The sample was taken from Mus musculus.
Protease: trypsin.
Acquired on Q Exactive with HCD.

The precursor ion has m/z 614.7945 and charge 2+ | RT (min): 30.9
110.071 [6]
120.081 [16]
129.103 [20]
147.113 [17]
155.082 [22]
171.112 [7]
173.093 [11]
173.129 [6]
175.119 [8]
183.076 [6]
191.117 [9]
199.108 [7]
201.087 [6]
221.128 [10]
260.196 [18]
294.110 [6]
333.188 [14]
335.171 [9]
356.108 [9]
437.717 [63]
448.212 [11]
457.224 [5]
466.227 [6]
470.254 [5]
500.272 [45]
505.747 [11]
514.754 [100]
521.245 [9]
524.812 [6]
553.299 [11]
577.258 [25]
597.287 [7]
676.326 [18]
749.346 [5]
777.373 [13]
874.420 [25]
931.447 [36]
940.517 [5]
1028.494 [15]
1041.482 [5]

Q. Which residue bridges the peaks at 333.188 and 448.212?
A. The difference is 115.024, which corresponds to aspartate (D), residue mass 115.027.

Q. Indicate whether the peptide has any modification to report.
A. None.

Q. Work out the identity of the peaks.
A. 175.12 -> y(1); 333.19 -> y(3); 448.21 -> y(4); 577.26 -> y(5); 676.33 -> y(6); 777.37 -> y(7); 874.42 -> y(8); 437.72 -> y(8)^2+; 931.45 -> y(9); 466.23 -> y(9)^2+; 1028.49 -> y(10); 514.75 -> y(10)^2+; 201.09 -> b(2); 457.22 -> y(9)-H2O^2+; 505.75 -> y(10)-H2O^2+; 183.08 -> b(2)-H2O; 173.09 -> a(2); 155.08 -> internal-PG; 171.11 -> internal-PT-CO; 199.11 -> internal-PT

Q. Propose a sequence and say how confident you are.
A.
  EAPGPTVEDASR (confident)

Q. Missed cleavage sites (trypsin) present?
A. No.

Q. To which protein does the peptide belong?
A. Sperm-associated antigen 5 (Spag5, Q7TME2), residues 299 to 310.

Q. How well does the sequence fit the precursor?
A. The calculated m/z comes out at 614.7938, for an error of +1.1 ppm.

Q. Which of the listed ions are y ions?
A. y1, y3, y4, y5, y6, y7, y8, y9 and y10.